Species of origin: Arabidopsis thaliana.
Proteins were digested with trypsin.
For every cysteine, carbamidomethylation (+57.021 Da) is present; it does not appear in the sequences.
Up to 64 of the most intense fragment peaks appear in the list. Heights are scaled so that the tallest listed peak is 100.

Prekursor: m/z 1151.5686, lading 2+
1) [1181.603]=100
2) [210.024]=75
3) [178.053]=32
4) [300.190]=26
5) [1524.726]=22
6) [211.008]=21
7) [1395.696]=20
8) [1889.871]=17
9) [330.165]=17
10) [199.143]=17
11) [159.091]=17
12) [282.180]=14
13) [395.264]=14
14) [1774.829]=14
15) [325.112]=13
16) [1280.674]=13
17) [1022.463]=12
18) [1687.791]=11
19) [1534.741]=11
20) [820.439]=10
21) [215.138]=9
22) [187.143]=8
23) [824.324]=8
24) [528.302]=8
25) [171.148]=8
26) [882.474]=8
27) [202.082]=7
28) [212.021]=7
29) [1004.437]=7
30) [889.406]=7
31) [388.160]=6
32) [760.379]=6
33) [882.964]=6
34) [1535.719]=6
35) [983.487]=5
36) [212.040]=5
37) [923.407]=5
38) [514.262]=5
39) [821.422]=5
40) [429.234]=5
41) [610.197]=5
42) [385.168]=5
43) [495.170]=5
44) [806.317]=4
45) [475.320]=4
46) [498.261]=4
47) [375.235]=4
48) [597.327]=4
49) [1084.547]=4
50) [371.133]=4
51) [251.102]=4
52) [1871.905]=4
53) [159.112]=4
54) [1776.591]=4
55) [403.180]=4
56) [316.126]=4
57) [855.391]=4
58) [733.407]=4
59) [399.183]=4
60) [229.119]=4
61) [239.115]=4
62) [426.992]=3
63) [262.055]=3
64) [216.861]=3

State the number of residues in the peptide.
The peptide is 20 residues long.

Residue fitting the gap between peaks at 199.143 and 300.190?
The interval measures 101.047 and matches threonine (T), residue mass 101.048.

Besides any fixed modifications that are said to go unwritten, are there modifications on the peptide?
Nope.

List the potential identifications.
VVTIDSYEDVPTYSEESLKK, probability 99%

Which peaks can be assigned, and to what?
[(171.148, "a2"), (187.143, "internal TI-CO"), (199.143, "b2"), (215.138, "internal TI"), (229.119, "internal ID"), (251.102, "internal SY"), (282.180, "b3-H2O"), (300.190, "b3"), (330.165, "internal TID"), (395.264, "b4-H2O"), (429.234, "internal VTID"), (475.320, "y4"), (495.170, "internal DSYE"), (528.302, "b5"), (597.327, "b6-H2O"), (733.407, "y6"), (760.379, "b7-H2O"), (820.439, "y7"), (983.487, "y8"), (1022.463, "b9"), (1084.547, "y9"), (1181.603, "y10"), (1280.674, "y11"), (1395.696, "y12"), (1524.726, "y13"), (1687.791, "y14"), (1774.829, "y15"), (1889.871, "y16")]

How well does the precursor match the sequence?
Computed m/z 1151.5705, giving -1.6 ppm error.